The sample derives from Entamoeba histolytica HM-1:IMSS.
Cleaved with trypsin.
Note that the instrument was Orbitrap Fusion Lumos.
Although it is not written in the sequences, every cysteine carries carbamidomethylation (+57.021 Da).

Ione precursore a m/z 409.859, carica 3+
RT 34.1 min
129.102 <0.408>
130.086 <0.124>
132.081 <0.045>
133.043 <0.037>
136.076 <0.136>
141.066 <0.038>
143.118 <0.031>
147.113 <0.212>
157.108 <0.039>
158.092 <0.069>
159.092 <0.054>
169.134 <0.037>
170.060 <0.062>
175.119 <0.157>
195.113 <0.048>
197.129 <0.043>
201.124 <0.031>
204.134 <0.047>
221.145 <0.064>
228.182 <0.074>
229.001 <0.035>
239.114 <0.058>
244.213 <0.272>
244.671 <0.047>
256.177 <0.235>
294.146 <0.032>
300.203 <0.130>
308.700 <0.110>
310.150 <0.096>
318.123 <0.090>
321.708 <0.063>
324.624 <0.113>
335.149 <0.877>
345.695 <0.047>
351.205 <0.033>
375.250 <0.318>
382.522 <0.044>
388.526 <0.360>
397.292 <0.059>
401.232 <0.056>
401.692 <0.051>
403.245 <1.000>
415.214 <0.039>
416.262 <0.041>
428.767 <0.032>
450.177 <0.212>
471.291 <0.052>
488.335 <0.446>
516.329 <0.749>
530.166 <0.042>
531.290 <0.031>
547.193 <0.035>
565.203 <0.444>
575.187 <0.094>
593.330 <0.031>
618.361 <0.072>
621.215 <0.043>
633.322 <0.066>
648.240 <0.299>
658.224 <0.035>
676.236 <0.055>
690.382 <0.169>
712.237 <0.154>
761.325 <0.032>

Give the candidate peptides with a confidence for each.
RVFIM(+15.99)DDCR [firm]

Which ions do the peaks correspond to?
175.119 y1 | 335.149 y2 | 450.177 y3 | 565.203 y4 | 712.237 y5 | 256.177 b2 | 403.245 b3 | 516.329 b4 | 157.108 y1-H2O | 158.092 y1-NH3 | 318.123 y2-NH3 | 547.193 y4-H2O | 648.240 y5-CH4SO | 761.325 y6-CH4SO | 228.182 a2 | 375.250 a3 | 488.335 a4 | 388.526 precursor-CH4SO 3+ | 133.043 imm(C(cam))

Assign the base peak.
m/z: 403.245 | Ion: b3 | Description: the first 3 residues (RVF), charge 1+

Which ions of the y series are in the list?
y1, y2, y3, y4 and y5.

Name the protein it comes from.
Heat shock protein 90, putative (EHI_102270, C4MBP1), residues 358 to 366 (not unique: other genes encoding it, 1).

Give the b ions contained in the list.
b2, b3 and b4.